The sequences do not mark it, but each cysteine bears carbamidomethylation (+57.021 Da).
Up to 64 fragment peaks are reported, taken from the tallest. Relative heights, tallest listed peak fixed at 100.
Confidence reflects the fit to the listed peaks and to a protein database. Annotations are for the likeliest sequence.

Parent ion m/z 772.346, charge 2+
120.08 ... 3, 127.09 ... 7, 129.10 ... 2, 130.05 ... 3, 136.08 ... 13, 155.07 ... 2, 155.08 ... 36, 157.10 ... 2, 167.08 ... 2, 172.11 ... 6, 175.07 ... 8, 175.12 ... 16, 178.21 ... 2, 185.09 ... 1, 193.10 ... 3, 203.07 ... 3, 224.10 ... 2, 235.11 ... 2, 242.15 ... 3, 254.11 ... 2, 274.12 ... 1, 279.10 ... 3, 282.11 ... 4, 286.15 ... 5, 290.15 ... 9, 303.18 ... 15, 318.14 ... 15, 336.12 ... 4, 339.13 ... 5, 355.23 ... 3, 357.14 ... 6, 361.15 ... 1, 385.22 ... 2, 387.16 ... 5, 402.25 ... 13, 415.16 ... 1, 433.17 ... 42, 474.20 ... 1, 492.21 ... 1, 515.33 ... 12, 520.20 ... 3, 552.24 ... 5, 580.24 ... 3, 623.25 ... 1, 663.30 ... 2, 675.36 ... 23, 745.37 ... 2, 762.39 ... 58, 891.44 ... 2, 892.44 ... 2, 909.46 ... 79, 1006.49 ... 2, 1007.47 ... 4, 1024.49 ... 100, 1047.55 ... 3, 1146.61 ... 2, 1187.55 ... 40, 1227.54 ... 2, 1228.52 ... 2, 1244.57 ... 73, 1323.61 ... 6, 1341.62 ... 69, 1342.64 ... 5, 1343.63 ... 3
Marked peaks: 1024.49 [y8] | 909.46 [y7] | 1244.57 [y10] | 1341.62 [y11] | 762.39 [y6] | 433.17 [int PGYD] | 1187.55 [y9] | 155.08 [int PG] | 675.36 [y5] | 175.12 [y1] | 303.18 [y2] | 318.14 [int PGY] | 136.08 [imm Y] | 402.25 [y3] | 515.33 [y4] | 175.07 [a2] | 127.09 [int PG-CO] | 357.14 [b4] | 1323.61 [y11-H2O] | 286.15 [y2-NH3] | 339.13 [b4-H2O] | 282.11 [b3-H2O] | 1007.47 [y8-NH3] | 336.12 [int GYD] | 580.24 [int PGYDF] | 120.08 [imm F] | 203.07 [b2] | 279.10 [int YD] | 520.20 [b5] | 385.22 [y3-NH3] | 167.08 [int SP-H2O] | 235.11 [int FS] | 892.44 [y7-NH3] | 745.37 [y6-NH3] | 891.44 [y7-H2O] | 157.10 [int SP-CO] | 1227.54 [y10-NH3] | 185.09 [int SP] | 361.15 [int SCL] | 274.12 [int CL] | 492.21 [a5]
Interpretation: DSPGYDFSCLVQR
Confidence: 99%
Other candidates: none in contention
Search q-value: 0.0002 | Observed mass: 1542.677 Da | Order taken from the database: D1-S2

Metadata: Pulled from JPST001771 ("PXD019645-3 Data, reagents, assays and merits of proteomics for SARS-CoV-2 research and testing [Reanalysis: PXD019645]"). Sample details: material: cells. Peptides were produced with trypsin as the protease. The experiment used Orbitrap Fusion Lumos as its mass spectrometer.